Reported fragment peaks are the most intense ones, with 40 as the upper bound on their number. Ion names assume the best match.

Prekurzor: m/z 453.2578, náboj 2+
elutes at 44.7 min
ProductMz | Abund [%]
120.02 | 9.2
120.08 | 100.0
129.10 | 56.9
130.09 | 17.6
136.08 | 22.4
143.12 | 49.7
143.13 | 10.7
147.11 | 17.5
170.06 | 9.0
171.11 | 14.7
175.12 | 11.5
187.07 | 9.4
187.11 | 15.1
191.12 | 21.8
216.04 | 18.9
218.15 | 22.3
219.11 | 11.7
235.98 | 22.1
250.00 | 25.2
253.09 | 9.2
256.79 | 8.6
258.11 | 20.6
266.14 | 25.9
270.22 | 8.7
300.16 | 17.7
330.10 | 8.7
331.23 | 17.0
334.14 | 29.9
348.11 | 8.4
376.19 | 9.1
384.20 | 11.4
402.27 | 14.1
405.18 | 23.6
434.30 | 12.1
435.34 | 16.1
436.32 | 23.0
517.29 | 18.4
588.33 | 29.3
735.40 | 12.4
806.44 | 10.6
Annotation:
120.08	F immonium
129.10	y1-H2O
143.12	a2
334.14	internal-FAD
588.33	y6
405.18	internal-AFAD
218.15	y2
191.12	internal-AF-CO
258.11	internal-ADA
517.29	y5
300.16	internal-DAL
130.09	y1-NH3
147.11	y1
331.23	y3
171.11	b2
402.27	y4
735.40	y7
219.11	internal-AF
806.44	y8
187.07	internal-AD
ID: VAFADALAK (99%)
Modifications: none | Error: -0.9 ppm | Matched intensity: 64% | Cleavages seen: 8 of 8 | Neutral mass: 904.501 Da | Residues whose order the peaks leave open: none

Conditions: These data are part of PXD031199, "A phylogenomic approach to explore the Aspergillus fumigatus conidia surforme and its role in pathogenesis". The sample: material: conidial surface peptides (trypsin shaving); medium: potato dextrose agar. The proteins were cleaved with trypsin. Run on Q Exactive HF.